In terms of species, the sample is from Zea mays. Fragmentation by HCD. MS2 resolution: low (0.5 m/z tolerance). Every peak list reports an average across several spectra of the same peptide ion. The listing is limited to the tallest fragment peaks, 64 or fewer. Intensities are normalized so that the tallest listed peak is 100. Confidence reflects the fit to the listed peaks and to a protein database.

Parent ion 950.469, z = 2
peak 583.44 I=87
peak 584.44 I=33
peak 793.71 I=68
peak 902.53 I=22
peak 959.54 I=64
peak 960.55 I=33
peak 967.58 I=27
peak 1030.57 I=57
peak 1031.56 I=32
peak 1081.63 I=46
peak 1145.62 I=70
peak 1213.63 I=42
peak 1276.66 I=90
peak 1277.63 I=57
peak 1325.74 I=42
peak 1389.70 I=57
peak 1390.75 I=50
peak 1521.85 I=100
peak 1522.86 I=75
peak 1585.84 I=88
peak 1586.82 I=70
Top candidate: SAGVPVIMDAGGM[Oxidation]DTPLPR
ID confidence: fairly confident
Modifications: oxidation on M13; Elemental formula: C80H134N22O27S2; Monoisotopic mass: 1898.9230 Da; Intensity explained: 73%; Order taken from the database: S1-V4, P5-V6, G12-D14, T15-R19
Peak labels: y5 = 583.44 | y8 = 902.53 | y9 = 959.54 | y10 = 1030.57 | y11 = 1145.62 | y12 = 1276.66 | y13 = 1389.70 | y15 = 1585.84 | y15^2 = 793.71 | y5+i = 584.44 | y9+i = 960.55 | y10+i = 1031.56 | y12+i = 1277.63 | y13+i = 1390.75 | y15+i = 1586.82